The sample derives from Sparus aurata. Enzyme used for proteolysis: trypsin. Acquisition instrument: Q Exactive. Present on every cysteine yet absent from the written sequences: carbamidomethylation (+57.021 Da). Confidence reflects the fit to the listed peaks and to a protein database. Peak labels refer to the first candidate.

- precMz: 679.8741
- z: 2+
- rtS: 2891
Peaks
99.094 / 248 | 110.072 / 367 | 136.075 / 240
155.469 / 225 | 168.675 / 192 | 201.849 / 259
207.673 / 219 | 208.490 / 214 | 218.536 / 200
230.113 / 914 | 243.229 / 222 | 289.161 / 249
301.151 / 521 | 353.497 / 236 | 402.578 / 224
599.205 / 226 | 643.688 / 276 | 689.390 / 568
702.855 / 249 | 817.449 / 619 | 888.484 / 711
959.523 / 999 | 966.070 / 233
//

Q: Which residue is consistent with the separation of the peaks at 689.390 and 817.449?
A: The interval measures 128.059 and matches glutamine (Q), residue mass 128.059.

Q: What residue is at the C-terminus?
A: R, arginine.

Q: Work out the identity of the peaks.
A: 289.161 (y2 +NR); 689.390 (y6); 817.449 (y7 +Q); 888.484 (y8 +A); 959.523 (y9 +A); 230.113 (b3 +TGA); 301.151 (b4 +A)

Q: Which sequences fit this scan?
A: {"TGAAVAAQSSILNR": "99%"}

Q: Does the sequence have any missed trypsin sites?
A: None were missed.

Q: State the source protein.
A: Sulfide:quinone oxidoreductase, mitochondrial (SQOR, A0A671WFM4), residues 403 to 416.

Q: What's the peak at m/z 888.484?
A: The peak at m/z 888.484 is y8: the last 8 residues (AQSSILNR), charge 1+.